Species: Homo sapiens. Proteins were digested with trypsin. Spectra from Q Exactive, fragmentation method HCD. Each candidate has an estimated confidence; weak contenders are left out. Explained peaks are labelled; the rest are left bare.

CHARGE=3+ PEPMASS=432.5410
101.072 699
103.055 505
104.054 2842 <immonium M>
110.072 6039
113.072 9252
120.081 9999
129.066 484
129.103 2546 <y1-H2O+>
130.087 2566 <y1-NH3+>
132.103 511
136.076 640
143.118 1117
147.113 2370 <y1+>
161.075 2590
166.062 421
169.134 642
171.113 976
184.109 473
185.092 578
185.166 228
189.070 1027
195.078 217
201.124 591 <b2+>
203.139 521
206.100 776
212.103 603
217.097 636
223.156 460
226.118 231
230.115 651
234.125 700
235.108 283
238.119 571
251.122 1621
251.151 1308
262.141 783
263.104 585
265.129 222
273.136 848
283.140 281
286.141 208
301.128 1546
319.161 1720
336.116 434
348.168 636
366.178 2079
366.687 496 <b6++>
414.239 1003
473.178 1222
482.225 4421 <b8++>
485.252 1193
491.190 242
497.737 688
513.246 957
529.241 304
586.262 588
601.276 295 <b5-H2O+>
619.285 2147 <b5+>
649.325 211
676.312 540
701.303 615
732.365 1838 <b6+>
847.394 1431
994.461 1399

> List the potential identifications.
- VTRDM[Oxidation]IC[Carbamidomethyl]AGEK: 0.98

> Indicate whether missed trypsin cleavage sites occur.
Yes: after R3 (1 in all).